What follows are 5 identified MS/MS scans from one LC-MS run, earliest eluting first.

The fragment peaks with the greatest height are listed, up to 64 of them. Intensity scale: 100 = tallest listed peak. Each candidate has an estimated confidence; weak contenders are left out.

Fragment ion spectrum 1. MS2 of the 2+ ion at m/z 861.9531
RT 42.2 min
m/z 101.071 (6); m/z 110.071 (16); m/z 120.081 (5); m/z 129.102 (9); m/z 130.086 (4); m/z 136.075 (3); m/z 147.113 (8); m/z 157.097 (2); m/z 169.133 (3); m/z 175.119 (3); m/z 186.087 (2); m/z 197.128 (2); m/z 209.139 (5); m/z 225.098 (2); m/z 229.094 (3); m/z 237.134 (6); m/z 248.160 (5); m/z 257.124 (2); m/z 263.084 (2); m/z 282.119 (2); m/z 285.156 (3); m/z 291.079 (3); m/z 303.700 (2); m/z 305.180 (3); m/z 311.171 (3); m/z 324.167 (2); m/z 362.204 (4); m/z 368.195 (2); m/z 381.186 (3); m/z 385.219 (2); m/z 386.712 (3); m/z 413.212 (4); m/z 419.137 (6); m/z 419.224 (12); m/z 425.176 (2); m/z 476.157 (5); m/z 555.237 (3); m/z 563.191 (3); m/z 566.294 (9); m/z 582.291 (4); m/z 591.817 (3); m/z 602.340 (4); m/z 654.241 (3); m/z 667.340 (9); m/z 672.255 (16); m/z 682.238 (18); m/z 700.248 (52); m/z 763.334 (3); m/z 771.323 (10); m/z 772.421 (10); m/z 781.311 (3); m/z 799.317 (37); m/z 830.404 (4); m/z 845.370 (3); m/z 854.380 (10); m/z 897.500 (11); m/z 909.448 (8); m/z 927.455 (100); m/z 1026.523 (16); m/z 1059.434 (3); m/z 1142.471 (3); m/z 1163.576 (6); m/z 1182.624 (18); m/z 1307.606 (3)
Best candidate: GVQGAQPGPTLDWIQR [probable, 90%]
Elemental formula: C76H119N23O23 | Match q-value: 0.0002
Ion assignments:
m/z 101.071 (6) (imm Q); m/z 110.071 (16) (?); m/z 120.081 (5) (?); m/z 129.102 (9) (a2); m/z 130.086 (4) (?); m/z 136.075 (3) (?); m/z 147.113 (8) (?); m/z 157.097 (2) (b2); m/z 169.133 (3) (?); m/z 175.119 (3) (y1); m/z 186.087 (2) (?); m/z 197.128 (2) (?); m/z 209.139 (5) (?); m/z 225.098 (2) (?); m/z 229.094 (3) (?); m/z 237.134 (6) (?); m/z 248.160 (5) (?); m/z 257.124 (2) (?); m/z 263.084 (2) (?); m/z 282.119 (2) (?); m/z 285.156 (3) (b3); m/z 291.079 (3) (?); m/z 303.700 (2) (?); m/z 305.180 (3) (?); m/z 311.171 (3) (?); m/z 324.167 (2) (b4-H2O); m/z 362.204 (4) (?); m/z 368.195 (2) (?); m/z 381.186 (3) (?); m/z 385.219 (2) (a5); m/z 386.712 (3) (?); m/z 413.212 (4) (b5); m/z 419.137 (6) (?); m/z 419.224 (12) (?); m/z 425.176 (2) (?); m/z 476.157 (5) (?); m/z 555.237 (3) (?); m/z 563.191 (3) (?); m/z 566.294 (9) (?); m/z 582.291 (4) (?); m/z 591.817 (3) (y10^2); m/z 602.340 (4) (y4); m/z 654.241 (3) (?); m/z 667.340 (9) (?); m/z 672.255 (16) (?); m/z 682.238 (18) (?); m/z 700.248 (52) (?); m/z 763.334 (3) (?); m/z 771.323 (10) (?); m/z 772.421 (10) (?); m/z 781.311 (3) (?); m/z 799.317 (37) (?); m/z 830.404 (4) (?); m/z 845.370 (3) (?); m/z 854.380 (10) (?); m/z 897.500 (11) (?); m/z 909.448 (8) (?); m/z 927.455 (100) (?); m/z 1026.523 (16) (?); m/z 1059.434 (3) (?); m/z 1142.471 (3) (?); m/z 1163.576 (6) (?); m/z 1182.624 (18) (y10); m/z 1307.606 (3) (?)

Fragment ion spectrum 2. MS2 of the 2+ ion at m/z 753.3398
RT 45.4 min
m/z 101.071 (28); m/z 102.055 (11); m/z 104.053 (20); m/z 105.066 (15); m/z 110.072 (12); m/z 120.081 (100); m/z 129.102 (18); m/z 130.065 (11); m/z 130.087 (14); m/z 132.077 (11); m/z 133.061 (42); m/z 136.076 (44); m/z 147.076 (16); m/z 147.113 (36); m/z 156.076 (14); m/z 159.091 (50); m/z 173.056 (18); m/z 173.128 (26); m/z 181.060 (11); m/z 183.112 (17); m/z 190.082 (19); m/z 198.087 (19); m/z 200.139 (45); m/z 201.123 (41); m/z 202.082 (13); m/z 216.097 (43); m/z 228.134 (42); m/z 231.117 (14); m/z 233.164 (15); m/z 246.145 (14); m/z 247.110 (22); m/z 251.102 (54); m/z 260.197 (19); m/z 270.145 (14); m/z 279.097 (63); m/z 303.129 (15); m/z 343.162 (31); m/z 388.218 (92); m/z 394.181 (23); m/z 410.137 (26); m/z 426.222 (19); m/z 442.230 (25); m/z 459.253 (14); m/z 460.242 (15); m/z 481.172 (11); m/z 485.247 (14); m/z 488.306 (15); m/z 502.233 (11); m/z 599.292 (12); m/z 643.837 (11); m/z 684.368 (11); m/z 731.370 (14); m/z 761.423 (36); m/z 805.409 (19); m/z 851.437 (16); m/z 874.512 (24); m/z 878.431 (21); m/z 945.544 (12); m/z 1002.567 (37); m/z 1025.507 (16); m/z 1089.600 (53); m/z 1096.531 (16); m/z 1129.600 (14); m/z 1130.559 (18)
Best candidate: DYMAFFNSAAPGSK [confident, 99%]
Elemental formula: C68H96N16O21S | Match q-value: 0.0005
Ion assignments:
m/z 101.071 (28) (?); m/z 102.055 (11) (?); m/z 104.053 (20) (imm M); m/z 105.066 (15) (?); m/z 110.072 (12) (?); m/z 120.081 (100) (imm F); m/z 129.102 (18) (y1-H2O); m/z 130.065 (11) (?); m/z 130.087 (14) (y1-NH3); m/z 132.077 (11) (?); m/z 133.061 (42) (?); m/z 136.076 (44) (imm Y); m/z 147.076 (16) (?); m/z 147.113 (36) (y1); m/z 156.076 (14) (?); m/z 159.091 (50) (?); m/z 173.056 (18) (?); m/z 173.128 (26) (?); m/z 181.060 (11) (?); m/z 183.112 (17) (?); m/z 190.082 (19) (?); m/z 198.087 (19) (?); m/z 200.139 (45) (?); m/z 201.123 (41) (?); m/z 202.082 (13) (?); m/z 216.097 (43) (?); m/z 228.134 (42) (?); m/z 231.117 (14) (?); m/z 233.164 (15) (?); m/z 246.145 (14) (?); m/z 247.110 (22) (?); m/z 251.102 (54) (a2); m/z 260.197 (19) (?); m/z 270.145 (14) (?); m/z 279.097 (63) (b2); m/z 303.129 (15) (?); m/z 343.162 (31) (?); m/z 388.218 (92) (y4); m/z 394.181 (23) (?); m/z 410.137 (26) (b3); m/z 426.222 (19) (?); m/z 442.230 (25) (y5-NH3); m/z 459.253 (14) (y5); m/z 460.242 (15) (?); m/z 481.172 (11) (b4); m/z 485.247 (14) (?); m/z 488.306 (15) (?); m/z 502.233 (11) (?); m/z 599.292 (12) (?); m/z 643.837 (11) (?); m/z 684.368 (11) (?); m/z 731.370 (14) (y8); m/z 761.423 (36) (?); m/z 805.409 (19) (?); m/z 851.437 (16) (?); m/z 874.512 (24) (?); m/z 878.431 (21) (y9); m/z 945.544 (12) (?); m/z 1002.567 (37) (?); m/z 1025.507 (16) (y10); m/z 1089.600 (53) (?); m/z 1096.531 (16) (y11); m/z 1129.600 (14) (?); m/z 1130.559 (18) (?)

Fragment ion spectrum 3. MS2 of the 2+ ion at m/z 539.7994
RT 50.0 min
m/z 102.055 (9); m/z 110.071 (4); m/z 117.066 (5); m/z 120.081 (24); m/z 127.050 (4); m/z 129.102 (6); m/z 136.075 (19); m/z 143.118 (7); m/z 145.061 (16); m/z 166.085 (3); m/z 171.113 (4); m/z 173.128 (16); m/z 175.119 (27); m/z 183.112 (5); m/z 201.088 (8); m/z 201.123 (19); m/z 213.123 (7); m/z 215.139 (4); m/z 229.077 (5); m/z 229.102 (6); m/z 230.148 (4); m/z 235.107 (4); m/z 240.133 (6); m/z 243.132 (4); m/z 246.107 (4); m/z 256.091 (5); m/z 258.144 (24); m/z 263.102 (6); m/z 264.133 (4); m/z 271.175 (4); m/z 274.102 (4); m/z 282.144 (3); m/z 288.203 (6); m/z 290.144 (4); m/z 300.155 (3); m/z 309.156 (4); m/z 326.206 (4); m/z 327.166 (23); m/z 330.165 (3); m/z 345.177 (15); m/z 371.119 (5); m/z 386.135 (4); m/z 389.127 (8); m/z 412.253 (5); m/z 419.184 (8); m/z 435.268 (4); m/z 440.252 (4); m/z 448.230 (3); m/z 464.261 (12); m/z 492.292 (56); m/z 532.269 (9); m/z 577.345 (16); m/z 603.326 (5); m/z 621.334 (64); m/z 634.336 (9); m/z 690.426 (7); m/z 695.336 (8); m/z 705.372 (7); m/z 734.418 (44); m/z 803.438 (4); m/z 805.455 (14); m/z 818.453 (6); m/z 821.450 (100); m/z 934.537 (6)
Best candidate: SGLSLEGFLR [confident, 99%]
Elemental formula: C48H79N13O15 | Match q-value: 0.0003
Ion assignments:
m/z 102.055 (9) (imm E); m/z 110.071 (4) (?); m/z 117.066 (5) (a2); m/z 120.081 (24) (imm F); m/z 127.050 (4) (b2-H2O); m/z 129.102 (6) (?); m/z 136.075 (19) (?); m/z 143.118 (7) (int GL-CO); m/z 145.061 (16) (b2); m/z 166.085 (3) (?); m/z 171.113 (4) (int GL); m/z 173.128 (16) (int LS-CO); m/z 175.119 (27) (y1); m/z 183.112 (5) (int LS-H2O); m/z 201.088 (8) (?); m/z 201.123 (19) (int LS); m/z 213.123 (7) (?); m/z 215.139 (4) (int LE-CO); m/z 229.077 (5) (?); m/z 229.102 (6) (?); m/z 230.148 (4) (a3); m/z 235.107 (4) (?); m/z 240.133 (6) (b3-H2O); m/z 243.132 (4) (int LE); m/z 246.107 (4) (?); m/z 256.091 (5) (?); m/z 258.144 (24) (b3); m/z 263.102 (6) (?); m/z 264.133 (4) (?); m/z 271.175 (4) (y2-NH3); m/z 274.102 (4) (?); m/z 282.144 (3) (int LEG-H2O); m/z 288.203 (6) (y2); m/z 290.144 (4) (?); m/z 300.155 (3) (int LEG); m/z 309.156 (4) (?); m/z 326.206 (4) (?); m/z 327.166 (23) (b4-H2O); m/z 330.165 (3) (int SLE); m/z 345.177 (15) (b4); m/z 371.119 (5) (?); m/z 386.135 (4) (?); m/z 389.127 (8) (?); m/z 412.253 (5) (?); m/z 419.184 (8) (?); m/z 435.268 (4) (y3); m/z 440.252 (4) (b5-H2O); m/z 448.230 (3) (?); m/z 464.261 (12) (?); m/z 492.292 (56) (y4); m/z 532.269 (9) (?); m/z 577.345 (16) (?); m/z 603.326 (5) (y5-H2O); m/z 621.334 (64) (y5); m/z 634.336 (9) (?); m/z 690.426 (7) (?); m/z 695.336 (8) (?); m/z 705.372 (7) (?); m/z 734.418 (44) (y6); m/z 803.438 (4) (y7-H2O); m/z 805.455 (14) (?); m/z 818.453 (6) (?); m/z 821.450 (100) (y7); m/z 934.537 (6) (y8)
Likely co-fragmented peptide: FDLASVLC(cam)R [z=2] - 263.102 is b2 | 448.230 is y3 | 634.336 is y5 | 705.372 is y6 | 818.453 is y7

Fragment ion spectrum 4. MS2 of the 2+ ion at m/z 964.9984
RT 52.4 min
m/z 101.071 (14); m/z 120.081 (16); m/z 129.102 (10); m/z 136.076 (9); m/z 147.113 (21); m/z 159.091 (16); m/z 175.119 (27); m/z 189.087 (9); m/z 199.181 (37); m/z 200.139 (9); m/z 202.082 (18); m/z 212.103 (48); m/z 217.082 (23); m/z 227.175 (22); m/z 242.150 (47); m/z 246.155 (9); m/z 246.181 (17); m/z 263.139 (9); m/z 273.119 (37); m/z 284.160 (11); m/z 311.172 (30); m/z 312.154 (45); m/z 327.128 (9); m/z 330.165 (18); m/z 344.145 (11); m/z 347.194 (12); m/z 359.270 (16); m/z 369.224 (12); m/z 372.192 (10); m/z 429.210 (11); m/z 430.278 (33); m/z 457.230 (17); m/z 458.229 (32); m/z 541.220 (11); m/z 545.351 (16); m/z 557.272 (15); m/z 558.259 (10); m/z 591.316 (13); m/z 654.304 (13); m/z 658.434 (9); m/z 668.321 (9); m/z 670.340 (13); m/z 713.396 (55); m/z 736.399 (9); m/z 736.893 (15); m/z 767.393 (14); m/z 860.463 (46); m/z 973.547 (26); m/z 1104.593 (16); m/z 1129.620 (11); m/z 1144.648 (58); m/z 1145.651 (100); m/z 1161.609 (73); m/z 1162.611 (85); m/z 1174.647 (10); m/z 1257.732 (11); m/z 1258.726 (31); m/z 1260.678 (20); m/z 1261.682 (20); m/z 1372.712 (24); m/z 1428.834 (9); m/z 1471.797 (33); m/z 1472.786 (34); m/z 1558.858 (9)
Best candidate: DTLQVNEQDVELWIVK [confident, 99%]
Elemental formula: C86H137N21O29 | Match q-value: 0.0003
Ion assignments:
m/z 101.071 (14) (imm Q); m/z 120.081 (16) (?); m/z 129.102 (10) (y1-H2O); m/z 136.076 (9) (?); m/z 147.113 (21) (y1); m/z 159.091 (16) (imm W); m/z 175.119 (27) (?); m/z 189.087 (9) (a2); m/z 199.181 (37) (?); m/z 200.139 (9) (?); m/z 202.082 (18) (?); m/z 212.103 (48) (?); m/z 217.082 (23) (b2); m/z 227.175 (22) (?); m/z 242.150 (47) (?); m/z 246.155 (9) (?); m/z 246.181 (17) (y2); m/z 263.139 (9) (?); m/z 273.119 (37) (?); m/z 284.160 (11) (?); m/z 311.172 (30) (?); m/z 312.154 (45) (b3-H2O); m/z 327.128 (9) (?); m/z 330.165 (18) (b3); m/z 344.145 (11) (int DVE); m/z 347.194 (12) (?); m/z 359.270 (16) (y3); m/z 369.224 (12) (?); m/z 372.192 (10) (?); m/z 429.210 (11) (?); m/z 430.278 (33) (?); m/z 457.230 (17) (int DVEL); m/z 458.229 (32) (b4); m/z 541.220 (11) (?); m/z 545.351 (16) (y4); m/z 557.272 (15) (?); m/z 558.259 (10) (?); m/z 591.316 (13) (?); m/z 654.304 (13) (b6-NH3); m/z 658.434 (9) (y5); m/z 668.321 (9) (?); m/z 670.340 (13) (?); m/z 713.396 (55) (?); m/z 736.399 (9) (y12^2); m/z 736.893 (15) (?); m/z 767.393 (14) (?); m/z 860.463 (46) (?); m/z 973.547 (26) (?); m/z 1104.593 (16) (?); m/z 1129.620 (11) (y9); m/z 1144.648 (58) (?); m/z 1145.651 (100) (?); m/z 1161.609 (73) (?); m/z 1162.611 (85) (?); m/z 1174.647 (10) (?); m/z 1257.732 (11) (?); m/z 1258.726 (31) (?); m/z 1260.678 (20) (?); m/z 1261.682 (20) (?); m/z 1372.712 (24) (y11); m/z 1428.834 (9) (?); m/z 1471.797 (33) (y12); m/z 1472.786 (34) (?); m/z 1558.858 (9) (?)

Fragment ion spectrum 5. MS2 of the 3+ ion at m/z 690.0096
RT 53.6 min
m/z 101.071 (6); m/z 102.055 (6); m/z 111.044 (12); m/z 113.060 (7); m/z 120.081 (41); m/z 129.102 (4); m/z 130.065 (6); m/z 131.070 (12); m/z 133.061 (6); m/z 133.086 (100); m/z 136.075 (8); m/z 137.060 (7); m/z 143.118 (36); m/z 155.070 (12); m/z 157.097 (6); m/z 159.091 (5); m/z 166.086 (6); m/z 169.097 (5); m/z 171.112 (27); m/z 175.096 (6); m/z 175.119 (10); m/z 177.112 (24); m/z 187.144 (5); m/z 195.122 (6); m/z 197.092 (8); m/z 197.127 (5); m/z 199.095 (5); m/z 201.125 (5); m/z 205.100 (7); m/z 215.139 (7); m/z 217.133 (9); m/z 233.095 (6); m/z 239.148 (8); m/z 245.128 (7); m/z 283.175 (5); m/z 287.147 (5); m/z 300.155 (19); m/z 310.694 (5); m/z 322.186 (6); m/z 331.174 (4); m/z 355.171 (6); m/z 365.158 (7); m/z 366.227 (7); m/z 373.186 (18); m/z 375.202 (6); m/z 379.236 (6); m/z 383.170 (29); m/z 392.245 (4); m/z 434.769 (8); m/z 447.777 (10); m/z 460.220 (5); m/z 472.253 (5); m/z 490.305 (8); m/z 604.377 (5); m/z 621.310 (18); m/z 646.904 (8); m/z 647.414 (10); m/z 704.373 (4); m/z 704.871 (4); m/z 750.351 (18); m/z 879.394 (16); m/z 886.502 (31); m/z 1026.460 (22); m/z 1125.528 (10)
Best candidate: GIEIASPFQVFEEGNQFR [confident, 99%]
Elemental formula: C94H138N24O29 | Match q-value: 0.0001
Ion assignments:
m/z 101.071 (6) (imm Q); m/z 102.055 (6) (imm E); m/z 111.044 (12) (?); m/z 113.060 (7) (?); m/z 120.081 (41) (imm F); m/z 129.102 (4) (?); m/z 130.065 (6) (?); m/z 131.070 (12) (?); m/z 133.061 (6) (?); m/z 133.086 (100) (?); m/z 136.075 (8) (?); m/z 137.060 (7) (?); m/z 143.118 (36) (a2); m/z 155.070 (12) (?); m/z 157.097 (6) (?); m/z 159.091 (5) (?); m/z 166.086 (6) (?); m/z 169.097 (5) (?); m/z 171.112 (27) (b2); m/z 175.096 (6) (?); m/z 175.119 (10) (y1); m/z 177.112 (24) (?); m/z 187.144 (5) (?); m/z 195.122 (6) (?); m/z 197.092 (8) (?); m/z 197.127 (5) (?); m/z 199.095 (5) (?); m/z 201.125 (5) (?); m/z 205.100 (7) (?); m/z 215.139 (7) (?); m/z 217.133 (9) (?); m/z 233.095 (6) (?); m/z 239.148 (8) (?); m/z 245.128 (7) (?); m/z 283.175 (5) (?); m/z 287.147 (5) (?); m/z 300.155 (19) (b3); m/z 310.694 (5) (?); m/z 322.186 (6) (y2); m/z 331.174 (4) (?); m/z 355.171 (6) (?); m/z 365.158 (7) (?); m/z 366.227 (7) (?); m/z 373.186 (18) (int PFQ); m/z 375.202 (6) (int FQV); m/z 379.236 (6) (?); m/z 383.170 (29) (?); m/z 392.245 (4) (?); m/z 434.769 (8) (?); m/z 447.777 (10) (?); m/z 460.220 (5) (int SPFQ); m/z 472.253 (5) (int PFQV); m/z 490.305 (8) (?); m/z 604.377 (5) (?); m/z 621.310 (18) (y5); m/z 646.904 (8) (?); m/z 647.414 (10) (?); m/z 704.373 (4) (?); m/z 704.871 (4) (?); m/z 750.351 (18) (y6); m/z 879.394 (16) (y7); m/z 886.502 (31) (?); m/z 1026.460 (22) (y8); m/z 1125.528 (10) (y9)

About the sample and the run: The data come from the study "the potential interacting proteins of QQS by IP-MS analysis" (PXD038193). Species of origin: Arabidopsis thaliana. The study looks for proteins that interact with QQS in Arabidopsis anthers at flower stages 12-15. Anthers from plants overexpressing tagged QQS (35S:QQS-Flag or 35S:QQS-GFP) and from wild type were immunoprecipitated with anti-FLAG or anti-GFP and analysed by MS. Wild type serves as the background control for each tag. Sample details: material: anthers; time: flower stage 12-15; genotype: QQS overexpression (35S:QQS-Flag); extract: anti-FLAG immunoprecipitation. Proteolytic enzyme: trypsin. Measured on LTQ (HCD).